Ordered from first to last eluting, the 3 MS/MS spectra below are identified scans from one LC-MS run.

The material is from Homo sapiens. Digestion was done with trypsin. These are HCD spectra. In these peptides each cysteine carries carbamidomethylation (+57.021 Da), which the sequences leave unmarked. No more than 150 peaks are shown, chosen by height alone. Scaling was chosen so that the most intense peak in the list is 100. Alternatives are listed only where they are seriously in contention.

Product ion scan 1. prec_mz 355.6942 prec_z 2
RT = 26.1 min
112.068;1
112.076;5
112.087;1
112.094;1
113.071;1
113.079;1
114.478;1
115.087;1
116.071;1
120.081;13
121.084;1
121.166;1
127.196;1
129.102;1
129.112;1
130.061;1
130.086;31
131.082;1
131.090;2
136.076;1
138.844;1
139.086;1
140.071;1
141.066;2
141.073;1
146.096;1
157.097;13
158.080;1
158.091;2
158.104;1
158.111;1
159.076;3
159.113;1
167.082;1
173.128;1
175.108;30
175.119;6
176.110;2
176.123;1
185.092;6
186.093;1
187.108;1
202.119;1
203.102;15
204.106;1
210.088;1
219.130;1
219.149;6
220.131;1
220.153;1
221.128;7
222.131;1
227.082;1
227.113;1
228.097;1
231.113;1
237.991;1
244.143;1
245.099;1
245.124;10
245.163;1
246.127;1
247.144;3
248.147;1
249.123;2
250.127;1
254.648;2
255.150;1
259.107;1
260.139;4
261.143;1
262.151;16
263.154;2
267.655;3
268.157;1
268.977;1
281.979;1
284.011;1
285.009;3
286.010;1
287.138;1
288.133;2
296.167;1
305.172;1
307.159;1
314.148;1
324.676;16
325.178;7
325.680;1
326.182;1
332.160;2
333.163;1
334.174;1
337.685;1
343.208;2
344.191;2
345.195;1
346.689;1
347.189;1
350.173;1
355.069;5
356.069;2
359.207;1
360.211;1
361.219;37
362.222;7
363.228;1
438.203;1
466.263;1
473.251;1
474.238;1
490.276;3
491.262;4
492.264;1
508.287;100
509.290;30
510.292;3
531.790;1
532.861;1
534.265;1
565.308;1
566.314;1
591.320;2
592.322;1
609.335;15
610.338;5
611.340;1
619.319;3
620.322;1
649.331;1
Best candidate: TTFVSR (99%)
Fragment ions: 112.087 Imm-R-NH3, 120.081 Imm-F, 121.084 Imm-F isotope, 129.112 Imm-R, 158.091 y1-NH3+, 159.113 VS-CO internal, 175.108 a2+, 175.119 y1+, 176.110 a2+ isotope, 176.123 y1+ isotope, 185.092 b2-H2O+, 186.093 b2-H2O+ isotope, 187.108 VS internal, 203.102 b2+, 204.106 b2+ isotope, 219.149 FV-CO internal, 220.153 FV-CO internal isotope, 221.128 TF-CO internal, 222.131 TF-CO internal isotope, 231.113 TF-H2O internal, 244.143 y2-H2O+, 245.124 y2-NH3+, 246.127 y2-NH3+ isotope, 247.144 FV internal, 248.147 FV internal isotope, 249.123 TF internal, 250.127 TF internal isotope, 254.648 y4++, 255.150 y4++ isotope, 262.151 y2+, 263.154 y2+ isotope, 296.167 y5-H2O++, 305.172 y5++, 332.160 b3-H2O+, 333.163 b3-H2O+ isotope, 334.174 FVS internal, 343.208 y3-H2O+, 344.191 y3-NH3+, 345.195 y3-NH3+ isotope, 346.689 parent-H2O++, 347.189 parent-H2O++ isotope, 350.173 b3+, 361.219 y3+, 362.222 y3+ isotope, 363.228 y3+ 2nd isotope, 490.276 y4-H2O+, 491.262 y4-NH3+, 492.264 y4-NH3+ isotope, 508.287 y4+, 509.290 y4+ isotope, 510.292 y4+ 2nd isotope, 591.320 y5-H2O+, 592.322 y5-H2O+ isotope, 609.335 y5+, 610.338 y5+ isotope, 611.340 y5+ 2nd isotope

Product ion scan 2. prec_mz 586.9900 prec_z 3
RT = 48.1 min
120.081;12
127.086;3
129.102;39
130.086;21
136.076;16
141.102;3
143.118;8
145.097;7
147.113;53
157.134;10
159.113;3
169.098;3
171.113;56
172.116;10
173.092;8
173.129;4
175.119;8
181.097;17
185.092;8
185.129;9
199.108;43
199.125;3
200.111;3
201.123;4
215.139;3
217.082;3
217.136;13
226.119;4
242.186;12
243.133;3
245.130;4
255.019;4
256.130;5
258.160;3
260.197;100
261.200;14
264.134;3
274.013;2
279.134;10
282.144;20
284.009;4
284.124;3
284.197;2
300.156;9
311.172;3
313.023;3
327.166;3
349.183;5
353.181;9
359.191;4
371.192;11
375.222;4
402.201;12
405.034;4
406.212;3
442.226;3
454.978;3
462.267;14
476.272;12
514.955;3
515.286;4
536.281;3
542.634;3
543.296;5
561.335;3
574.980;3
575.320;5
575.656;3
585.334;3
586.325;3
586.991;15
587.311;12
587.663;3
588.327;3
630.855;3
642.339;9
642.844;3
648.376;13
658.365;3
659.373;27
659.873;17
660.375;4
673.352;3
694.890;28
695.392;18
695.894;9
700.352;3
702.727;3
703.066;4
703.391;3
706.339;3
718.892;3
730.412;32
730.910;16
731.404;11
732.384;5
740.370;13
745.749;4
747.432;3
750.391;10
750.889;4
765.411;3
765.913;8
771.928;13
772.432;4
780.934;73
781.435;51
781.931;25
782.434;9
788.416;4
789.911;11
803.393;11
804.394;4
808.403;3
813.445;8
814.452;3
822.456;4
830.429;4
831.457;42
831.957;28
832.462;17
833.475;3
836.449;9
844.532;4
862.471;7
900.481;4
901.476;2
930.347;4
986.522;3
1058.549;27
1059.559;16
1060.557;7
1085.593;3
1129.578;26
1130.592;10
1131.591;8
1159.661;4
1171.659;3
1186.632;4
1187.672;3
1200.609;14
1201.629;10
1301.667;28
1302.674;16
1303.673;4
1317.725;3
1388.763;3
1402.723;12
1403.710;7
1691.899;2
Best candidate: PTTAAGTSLDRLVTDIK (99%)
Fragment ions: 129.102 y1-H2O+, 130.086 y1-NH3+, 145.097 TA-CO internal, 147.113 y1+, 171.113 a2+, 172.116 a2+ isotope, 173.092 TA internal, 173.129 SL-CO internal, 181.097 b2-H2O+, 199.108 b2+, 200.111 b2+ isotope, 201.123 SL internal, 217.082 TD internal, 242.186 y2-H2O+, 260.197 y2+, 261.200 y2+ isotope, 282.144 b3-H2O+, 300.156 b3+, 353.181 b4-H2O+, 359.191 GTSL internal, 371.192 b4+, 375.222 y3+, 442.226 b5+, 476.272 y4+, 536.281 b11++, 586.991 parent+++, 630.855 y11++, 642.339 b13++, 642.844 b13++ isotope, 659.373 y12++, 659.873 y12++ isotope, 660.375 y12++ 2nd isotope, 694.890 y13++, 695.392 y13++ isotope, 695.894 y13++ 2nd isotope, 730.412 y14++, 730.910 y14++ isotope, 750.391 b15++, 750.889 b15++ isotope, 771.928 y15-H2O++, 772.432 y15-H2O++ isotope, 780.934 y15++, 781.435 y15++ isotope, 781.931 y15++ 2nd isotope, 782.434 y15++ 3rd isotope, 822.456 y16-H2O++, 831.457 y16++, 831.957 y16++ isotope, 832.462 y16++ 2nd isotope, 844.532 y7+, 1159.661 y10+, 1317.725 y12+, 1388.763 y13+

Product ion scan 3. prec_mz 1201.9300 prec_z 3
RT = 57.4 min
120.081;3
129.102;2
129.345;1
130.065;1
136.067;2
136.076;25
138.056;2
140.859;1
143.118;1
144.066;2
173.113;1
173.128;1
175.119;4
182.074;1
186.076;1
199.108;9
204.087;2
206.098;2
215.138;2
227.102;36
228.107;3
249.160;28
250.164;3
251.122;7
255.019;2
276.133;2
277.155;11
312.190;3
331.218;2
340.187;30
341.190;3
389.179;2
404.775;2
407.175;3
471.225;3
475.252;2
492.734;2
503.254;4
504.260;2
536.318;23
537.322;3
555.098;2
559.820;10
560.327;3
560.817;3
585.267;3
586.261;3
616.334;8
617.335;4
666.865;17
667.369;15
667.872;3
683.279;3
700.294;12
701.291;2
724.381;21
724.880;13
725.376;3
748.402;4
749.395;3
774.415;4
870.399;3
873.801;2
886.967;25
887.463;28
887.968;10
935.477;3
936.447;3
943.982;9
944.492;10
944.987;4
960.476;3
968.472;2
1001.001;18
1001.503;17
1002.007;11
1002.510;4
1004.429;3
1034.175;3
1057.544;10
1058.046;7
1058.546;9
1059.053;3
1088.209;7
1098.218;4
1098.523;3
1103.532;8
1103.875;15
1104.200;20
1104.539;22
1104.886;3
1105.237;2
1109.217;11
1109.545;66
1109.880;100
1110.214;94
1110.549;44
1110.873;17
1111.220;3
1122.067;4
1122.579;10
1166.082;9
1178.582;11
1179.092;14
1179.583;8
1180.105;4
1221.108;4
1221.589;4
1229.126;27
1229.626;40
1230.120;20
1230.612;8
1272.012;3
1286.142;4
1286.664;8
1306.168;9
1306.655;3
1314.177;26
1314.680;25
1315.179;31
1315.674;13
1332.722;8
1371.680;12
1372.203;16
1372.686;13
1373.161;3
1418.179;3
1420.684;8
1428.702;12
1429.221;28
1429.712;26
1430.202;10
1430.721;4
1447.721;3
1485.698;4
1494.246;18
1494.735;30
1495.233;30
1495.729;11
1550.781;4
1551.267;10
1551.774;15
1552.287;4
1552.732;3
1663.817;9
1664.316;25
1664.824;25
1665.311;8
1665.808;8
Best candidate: YLPEIMNDGLTNQINNPEVDVDITRPDTFIR selected as M+1 (85%); something unlisted (15%)
Fragment ions: 120.081 Imm-F, 136.076 Imm-Y, 175.119 y1+, 199.108 PE-CO internal, 215.138 LT internal, 227.102 PE internal, 228.107 PE internal isotope, 249.160 a2+, 250.164 a2+ isotope, 277.155 b2+, 340.187 LPE internal, 341.190 LPE internal isotope, 471.225 PEIM internal, 475.252 a4+, 503.254 b4+, 504.260 b4+ isotope, 536.318 y4+, 537.322 y4+ isotope, 559.820 y9++, 585.267 PEIMN internal, 616.334 b5+, 617.335 b5+ isotope, 666.865 y11++, 667.369 y11++ isotope, 667.872 y11++ 2nd isotope, 700.294 PEIMND internal, 724.381 y12++, 724.880 y12++ isotope, 725.376 y12++ 2nd isotope, 748.402 y6+, 886.967 y15++, 887.463 y15++ isotope, 887.968 y15++ 2nd isotope, 935.477 y16-NH3++, 943.982 y16++, 944.492 y16++ isotope, 944.987 y16++ 2nd isotope, 1001.001 y17++, 1001.503 y17++ isotope, 1002.007 y17++ 2nd isotope, 1002.510 y17++ 3rd isotope, 1057.544 y18++, 1058.046 y18++ isotope, 1058.546 y18++ 2nd isotope, 1059.053 y18++ 3rd isotope, 1109.545 y29+++, 1109.880 y29+++ isotope, 1110.214 y29+++ 2nd isotope, 1110.549 y29+++ 3rd isotope, 1178.582 y20++, 1179.092 y20++ isotope, 1229.126 y21++, 1229.626 y21++ isotope, 1230.120 y21++ 2nd isotope, 1230.612 y21++ 3rd isotope, 1314.177 y23++, 1314.680 y23++ isotope, 1315.179 y23++ 2nd isotope, 1315.674 y23++ 3rd isotope, 1332.722 y11+, 1371.680 y24++, 1428.702 y25++, 1485.698 y26-NH3++, 1494.246 y26++, 1494.735 y26++ isotope, 1495.233 y26++ 2nd isotope, 1495.729 y26++ 3rd isotope, 1550.781 y27++, 1663.817 y29++, 1664.316 y29++ isotope, 1664.824 y29++ 2nd isotope